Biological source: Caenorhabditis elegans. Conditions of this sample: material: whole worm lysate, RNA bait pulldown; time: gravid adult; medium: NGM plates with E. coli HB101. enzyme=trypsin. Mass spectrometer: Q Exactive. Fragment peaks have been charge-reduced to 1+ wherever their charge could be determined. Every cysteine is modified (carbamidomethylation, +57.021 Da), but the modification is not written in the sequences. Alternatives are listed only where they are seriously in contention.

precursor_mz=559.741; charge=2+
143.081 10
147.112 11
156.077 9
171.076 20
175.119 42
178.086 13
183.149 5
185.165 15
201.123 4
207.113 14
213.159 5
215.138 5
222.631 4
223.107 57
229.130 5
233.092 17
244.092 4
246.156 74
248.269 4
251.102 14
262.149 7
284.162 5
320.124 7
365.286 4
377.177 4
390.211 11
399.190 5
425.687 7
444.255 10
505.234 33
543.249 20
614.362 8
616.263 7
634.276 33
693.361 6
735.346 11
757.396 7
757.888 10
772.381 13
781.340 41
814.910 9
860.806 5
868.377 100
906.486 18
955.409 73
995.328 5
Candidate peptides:
- YSSFEDQSR (high, 99%)
Mods: none; Matched intensity: 57%; Measured neutral mass: 1117.467 Da; Order taken from the database: none
Ions assigned: 868.377 is y7, 955.409 is y8, 223.107 is a2, 175.119 is y1, 781.340 is y6, 634.276 is y5, 505.234 is y4, 233.092 is b2-H2O, 251.102 is b2, 390.211 is y3, 616.263 is y5-H2O, 262.149 is y2, 320.124 is b3-H2O, 425.687 is y7-H2O++, 244.092 is int(DQ)